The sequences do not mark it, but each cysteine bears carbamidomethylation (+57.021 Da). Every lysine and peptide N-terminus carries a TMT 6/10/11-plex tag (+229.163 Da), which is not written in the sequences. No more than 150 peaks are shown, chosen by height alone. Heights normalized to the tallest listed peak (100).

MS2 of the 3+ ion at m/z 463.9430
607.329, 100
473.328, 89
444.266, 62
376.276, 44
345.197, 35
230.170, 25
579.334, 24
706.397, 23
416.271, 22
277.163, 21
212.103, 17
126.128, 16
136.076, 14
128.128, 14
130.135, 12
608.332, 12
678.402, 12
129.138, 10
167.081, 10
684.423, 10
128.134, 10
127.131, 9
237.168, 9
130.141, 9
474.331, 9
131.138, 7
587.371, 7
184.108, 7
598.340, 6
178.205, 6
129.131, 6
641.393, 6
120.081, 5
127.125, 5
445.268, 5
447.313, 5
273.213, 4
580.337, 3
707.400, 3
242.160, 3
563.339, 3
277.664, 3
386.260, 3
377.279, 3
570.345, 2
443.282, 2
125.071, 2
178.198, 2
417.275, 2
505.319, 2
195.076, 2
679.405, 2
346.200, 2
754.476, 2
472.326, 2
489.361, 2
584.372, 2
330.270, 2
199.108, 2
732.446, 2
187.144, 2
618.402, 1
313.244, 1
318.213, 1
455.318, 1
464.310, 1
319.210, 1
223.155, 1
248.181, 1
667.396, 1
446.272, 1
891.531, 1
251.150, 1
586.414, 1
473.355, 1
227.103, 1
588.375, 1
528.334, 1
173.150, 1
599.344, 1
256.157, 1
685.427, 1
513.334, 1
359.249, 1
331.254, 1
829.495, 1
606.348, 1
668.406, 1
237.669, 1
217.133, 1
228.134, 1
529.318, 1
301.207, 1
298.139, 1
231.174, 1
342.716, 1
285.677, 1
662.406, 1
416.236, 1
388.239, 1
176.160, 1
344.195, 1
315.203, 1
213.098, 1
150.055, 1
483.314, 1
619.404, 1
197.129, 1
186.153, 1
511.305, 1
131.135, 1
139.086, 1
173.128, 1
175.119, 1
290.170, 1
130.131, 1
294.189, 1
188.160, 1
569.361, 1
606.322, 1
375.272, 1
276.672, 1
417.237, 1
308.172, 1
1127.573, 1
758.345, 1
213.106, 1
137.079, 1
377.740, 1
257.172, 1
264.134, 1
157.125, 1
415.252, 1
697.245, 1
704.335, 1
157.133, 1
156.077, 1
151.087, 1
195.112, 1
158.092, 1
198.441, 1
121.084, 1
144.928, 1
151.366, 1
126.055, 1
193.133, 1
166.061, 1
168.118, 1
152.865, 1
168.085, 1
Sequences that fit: {"DVYVPNPK": "very high, 99%"}
Monoisotopic mass: 1388.8069 Da
Intensity explained: 81%
Bonds covered: 7 of 7
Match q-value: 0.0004
Protein match: Large ribosomal subunit protein bL27m (Mrpl27, Q99N92)
Position in protein: 102-109
Organism: Mus musculus
Neutral mass: 1388.807 Da
Residues the ladder does not order: none
Marked peaks: tag reporter 126.128, tag reporter 127.125, tag reporter 127.131, tag reporter 128.128, tag reporter 128.134, tag reporter 129.131, tag reporter 129.138, tag reporter 130.131, tag reporter 130.135, tag reporter 130.141, tag reporter 131.135, tag reporter 131.138, immonium Y 136.076, immonium Y isotope 137.079, int PN-CO 184.108, int VP 197.129, int PN 212.103, int PN isotope 213.106, cleaved tag 230.170, cleaved tag isotope 231.174, y2^2+ 237.168, y2^2+ isotope 237.669, y3-NH3^2+ 285.677, y3^2+ 294.189, y4^2+ 342.716, b1 345.197, b1 isotope 346.200, y1-NH3 359.249, y1 376.276, y1 isotope 377.279, a2 416.271, a2 isotope 417.275, b2 444.266, b2 isotope 445.268, b2 2nd isotope 446.272, y2-H2O 455.318, y2 473.328, y2 isotope 474.331, y3-H2O 569.361, y3-NH3 570.345, a3 579.334, a3 isotope 580.337, y3 587.371, y3 isotope 588.375, b3 607.329, b3 isotope 608.332, y4-NH3 667.396, a4 678.402, a4 isotope 679.405, y4 684.423, y4 isotope 685.427, b4 706.397, b4 isotope 707.400

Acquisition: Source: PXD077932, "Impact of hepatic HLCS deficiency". The sample comes from Mus musculus. Conditions of this sample: run type: fraction series; material: liver; genotype: Hlcs floxed; time: 24 h fasted; tmt mix: eGFP-injected control and iCre-injected Hlcs liver knockout; fraction: 3. The protease used was trypsin. Tandem mass spectra were obtained on Orbitrap Fusion Lumos by means of HCD fragmentation.